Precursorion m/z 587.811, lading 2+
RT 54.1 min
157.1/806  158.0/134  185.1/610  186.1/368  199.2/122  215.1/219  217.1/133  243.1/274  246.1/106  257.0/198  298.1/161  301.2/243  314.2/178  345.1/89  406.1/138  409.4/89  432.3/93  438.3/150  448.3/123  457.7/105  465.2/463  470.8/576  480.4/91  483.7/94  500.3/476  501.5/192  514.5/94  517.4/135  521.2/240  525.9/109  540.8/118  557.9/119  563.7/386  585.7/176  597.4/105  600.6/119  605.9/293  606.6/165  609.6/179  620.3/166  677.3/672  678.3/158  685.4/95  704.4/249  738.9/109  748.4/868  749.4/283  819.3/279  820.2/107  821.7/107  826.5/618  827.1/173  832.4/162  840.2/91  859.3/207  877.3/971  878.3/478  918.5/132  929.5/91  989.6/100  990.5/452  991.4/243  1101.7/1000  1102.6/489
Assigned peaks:
a2 157.1
b2 185.1
y2 246.1
b3 298.1
y3 406.1
y4 521.2
y5 620.3
y6 677.3
y6 13C 678.3
y7 748.4
y7 13C 749.4
y8 877.3
y8 13C 878.3
b9 929.5
y9 990.5
y9 13C 991.4
Match: ALIEAGVDC[Carbamidomethyl]VK 0.99
Modified residues: carbamidomethylation on C9 | Chemical formula: C50H87N13O17S | Precursor neutral mass: 1173.607 Da | Stretches of unproven order: A1-L2, V10-K11

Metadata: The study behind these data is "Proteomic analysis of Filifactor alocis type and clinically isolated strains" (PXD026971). This one is from Filifactor alocis. Plate-grown cells (FAA, anaerobic, 3 days) suspended in PBS, digested with PreOmics iST kit; nano-LC C18 (EASY-Spray) 110 min gradient, Orbitrap Fusion DDA, HCD ion trap MS/MS; pooled reference sample for Progenesis label-free quantification. Conditions of this sample: material: cells; medium: fastidious anaerobe agar; time: 3 days; extract: tryptic digest (PreOmics iST). The sample was digested using trypsin. The spectra come from Orbitrap Fusion, and fragmentation was by HCD. Fragment tolerance: 0.5 m/z.